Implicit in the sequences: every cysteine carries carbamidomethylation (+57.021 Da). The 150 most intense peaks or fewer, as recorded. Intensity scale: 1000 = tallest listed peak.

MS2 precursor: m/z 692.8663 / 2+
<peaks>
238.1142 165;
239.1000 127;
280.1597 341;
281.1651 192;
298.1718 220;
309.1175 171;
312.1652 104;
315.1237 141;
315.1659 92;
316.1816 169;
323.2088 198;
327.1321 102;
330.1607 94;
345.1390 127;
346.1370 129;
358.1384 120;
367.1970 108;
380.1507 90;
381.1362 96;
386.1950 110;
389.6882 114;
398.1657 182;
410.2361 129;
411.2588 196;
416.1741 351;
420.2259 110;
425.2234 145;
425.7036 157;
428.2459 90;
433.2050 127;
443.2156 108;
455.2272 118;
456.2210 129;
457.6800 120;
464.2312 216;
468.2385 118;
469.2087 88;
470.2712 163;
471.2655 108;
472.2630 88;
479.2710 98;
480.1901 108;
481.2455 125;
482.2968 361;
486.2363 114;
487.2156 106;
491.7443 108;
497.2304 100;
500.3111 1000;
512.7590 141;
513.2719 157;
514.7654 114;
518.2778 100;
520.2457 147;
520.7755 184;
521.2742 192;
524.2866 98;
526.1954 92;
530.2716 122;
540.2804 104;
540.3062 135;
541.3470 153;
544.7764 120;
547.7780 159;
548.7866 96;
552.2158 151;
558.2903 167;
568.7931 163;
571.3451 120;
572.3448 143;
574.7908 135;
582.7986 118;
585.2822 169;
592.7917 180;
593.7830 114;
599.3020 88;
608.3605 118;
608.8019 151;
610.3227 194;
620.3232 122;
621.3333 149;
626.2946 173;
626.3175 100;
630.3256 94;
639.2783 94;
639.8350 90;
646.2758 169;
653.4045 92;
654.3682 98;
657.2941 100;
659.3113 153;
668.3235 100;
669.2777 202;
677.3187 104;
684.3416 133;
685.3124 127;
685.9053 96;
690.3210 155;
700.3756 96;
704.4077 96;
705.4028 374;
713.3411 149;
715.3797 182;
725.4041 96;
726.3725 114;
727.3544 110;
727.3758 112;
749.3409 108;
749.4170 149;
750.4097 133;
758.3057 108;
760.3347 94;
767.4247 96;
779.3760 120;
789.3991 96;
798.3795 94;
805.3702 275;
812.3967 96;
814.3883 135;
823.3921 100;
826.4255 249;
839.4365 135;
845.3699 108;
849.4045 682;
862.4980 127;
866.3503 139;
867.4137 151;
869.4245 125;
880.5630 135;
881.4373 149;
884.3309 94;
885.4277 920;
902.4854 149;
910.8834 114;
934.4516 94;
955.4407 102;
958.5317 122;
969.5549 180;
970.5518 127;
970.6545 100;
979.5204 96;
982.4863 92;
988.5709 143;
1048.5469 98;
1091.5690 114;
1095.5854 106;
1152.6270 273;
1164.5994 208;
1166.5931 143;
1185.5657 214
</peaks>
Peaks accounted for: 500.3111 is y5 | 571.3451 is y6 | 969.5549 is y10 | 345.1390 is b3 | 416.1741 is b4 | 626.3175 is b6 | 713.3411 is b7 | 814.3883 is b8 | 885.4277 is b9 | 982.4863 is b10 | 482.2968 is y5-H2O | 327.1321 is b3-H2O | 398.1657 is b4-H2O | 867.4137 is b9-H2O | 298.1718 is internal PLS | 411.2588 is internal PISI | 970.5518 is y10 iso1
Rank 1: EQSAPLSTAPISIA [75%]
Measured neutral mass: 1383.718 Da

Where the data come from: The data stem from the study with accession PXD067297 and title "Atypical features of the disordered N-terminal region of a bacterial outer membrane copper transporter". The biological source of the sample is Caulobacter vibrioides NA1000. Proteolytic enzyme: trypsin. Instrument | timsTOF Pro.